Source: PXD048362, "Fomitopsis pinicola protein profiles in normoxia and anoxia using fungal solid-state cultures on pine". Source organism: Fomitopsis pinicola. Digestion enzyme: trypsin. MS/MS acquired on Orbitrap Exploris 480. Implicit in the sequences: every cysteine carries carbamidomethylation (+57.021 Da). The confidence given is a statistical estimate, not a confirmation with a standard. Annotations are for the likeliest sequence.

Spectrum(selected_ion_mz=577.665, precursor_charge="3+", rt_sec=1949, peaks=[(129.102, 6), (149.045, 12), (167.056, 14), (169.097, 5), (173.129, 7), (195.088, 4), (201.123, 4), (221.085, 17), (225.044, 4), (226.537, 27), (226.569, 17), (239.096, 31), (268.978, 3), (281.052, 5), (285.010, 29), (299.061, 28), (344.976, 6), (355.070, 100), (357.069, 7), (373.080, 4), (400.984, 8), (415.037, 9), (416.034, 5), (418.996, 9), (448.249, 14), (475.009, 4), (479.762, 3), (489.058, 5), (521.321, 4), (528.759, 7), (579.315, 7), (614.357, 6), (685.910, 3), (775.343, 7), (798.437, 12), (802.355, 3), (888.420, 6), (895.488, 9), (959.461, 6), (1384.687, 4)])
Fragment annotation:
614.357: y6
798.437: y8
895.488: y9
448.249: y9^2
195.088: b2
521.321: b5
129.102: y1-H2O
Best hit: GHKVVTITPPSPAEGLK
How sure: probable
Other contenders: n/a
Formula: C78H131N21O23; Calculated monoisotopic mass: 1729.9727 Da; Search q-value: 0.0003; From protein: amidase (FOMPIDRAFT_1135903, S8F3P8); Residues: 324-340; Observed mass: 1729.973 Da